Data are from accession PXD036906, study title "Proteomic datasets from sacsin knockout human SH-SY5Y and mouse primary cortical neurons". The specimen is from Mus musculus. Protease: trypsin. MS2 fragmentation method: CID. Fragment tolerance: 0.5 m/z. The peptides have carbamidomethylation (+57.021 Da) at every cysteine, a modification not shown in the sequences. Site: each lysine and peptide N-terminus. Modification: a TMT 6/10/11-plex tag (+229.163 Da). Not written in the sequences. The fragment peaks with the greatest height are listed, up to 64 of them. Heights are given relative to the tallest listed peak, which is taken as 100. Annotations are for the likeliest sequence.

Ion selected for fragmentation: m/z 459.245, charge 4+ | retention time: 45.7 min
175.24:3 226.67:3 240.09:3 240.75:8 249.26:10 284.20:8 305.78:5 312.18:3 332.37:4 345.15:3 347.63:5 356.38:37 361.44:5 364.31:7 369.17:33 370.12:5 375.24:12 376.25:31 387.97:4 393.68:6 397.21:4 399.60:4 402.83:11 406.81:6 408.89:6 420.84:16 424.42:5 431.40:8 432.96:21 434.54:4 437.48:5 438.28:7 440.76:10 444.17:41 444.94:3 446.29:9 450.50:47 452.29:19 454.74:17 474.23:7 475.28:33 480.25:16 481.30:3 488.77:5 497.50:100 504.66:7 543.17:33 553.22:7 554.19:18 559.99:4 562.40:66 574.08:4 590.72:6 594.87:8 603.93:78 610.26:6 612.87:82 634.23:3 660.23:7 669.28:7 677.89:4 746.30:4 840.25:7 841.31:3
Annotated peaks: y1 +R at 175.24 | y2 +H at 312.18 | y3 +G at 369.17 | y4++ +Q at 249.26 | y5 +L at 610.26 | y6++ +T at 356.38 | y12++ at 677.89 | y13++ +H at 746.30 | b2 +LH at 480.25 | b5++ +SCL at 420.84 | b8++ +PAD at 562.40 | b9++ +T at 612.87 | b9-H2O++ at 603.93 | a2 or y12+++ at 452.29 | y9++ or y4 at 497.50 | y10++ or b13+++ at 554.19 | prec-H2O++++ at 454.74 | y3 isotope at 370.12 | b2 isotope at 481.30
Shortlist:
1) LHSCLPADTLQGHR (confident)
Calculated mass: 1832.9518 Da
Bond coverage: 9 of 13
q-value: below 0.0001
Observed mass: 1832.951 Da
Stretches of unproven order: S3-L5, P6-D8